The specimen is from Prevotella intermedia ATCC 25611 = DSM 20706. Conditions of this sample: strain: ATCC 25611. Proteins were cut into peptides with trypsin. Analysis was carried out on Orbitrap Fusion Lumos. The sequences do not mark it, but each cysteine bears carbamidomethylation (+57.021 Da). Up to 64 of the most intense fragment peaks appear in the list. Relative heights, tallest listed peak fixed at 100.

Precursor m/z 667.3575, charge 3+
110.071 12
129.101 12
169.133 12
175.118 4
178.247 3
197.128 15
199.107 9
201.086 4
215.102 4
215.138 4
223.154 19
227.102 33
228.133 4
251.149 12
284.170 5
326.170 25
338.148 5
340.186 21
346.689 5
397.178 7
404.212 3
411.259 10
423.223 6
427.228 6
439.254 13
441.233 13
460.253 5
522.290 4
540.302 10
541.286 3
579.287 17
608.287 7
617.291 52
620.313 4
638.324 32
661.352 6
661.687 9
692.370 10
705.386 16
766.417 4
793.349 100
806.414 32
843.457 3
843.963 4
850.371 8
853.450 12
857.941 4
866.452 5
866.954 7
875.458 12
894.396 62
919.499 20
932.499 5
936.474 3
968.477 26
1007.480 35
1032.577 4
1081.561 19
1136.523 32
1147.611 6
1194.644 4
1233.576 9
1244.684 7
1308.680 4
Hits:
1. HIEQALNIIDSKPQEHK (prob. 0.99)
Mods: none
Elemental formula: C87H142N26O28
Theoretical neutral mass: 1999.0487 Da
Matched intensity: 36%
Bond coverage: 10 of 16
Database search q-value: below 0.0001
Organism: Prevotella intermedia
Interpreted peaks: 110.071 imm H | 129.101 y1-H2O+ | 223.154 a2+ | 251.149 b2+ | 284.170 y2+ | 346.689 b6++ | 427.228 y7++ | 460.253 b8++ | 541.286 y9++ | 579.287 b5+ | 620.313 y5-H2O+ | 638.324 y5+ | 661.352 prec-H2O+++ | 661.687 prec-H2O+++ isotope | 692.370 b6+ | 766.417 y6+ | 806.414 b7+ | 853.450 y7+ | 866.452 y15-H2O++ | 866.954 y15-H2O++ isotope | 875.458 y15++ | 919.499 b8+ | 968.477 y8+ | 1032.577 b9+ | 1081.561 y9+ | 1147.611 b10+ | 1194.644 y10+ | 1308.680 y11+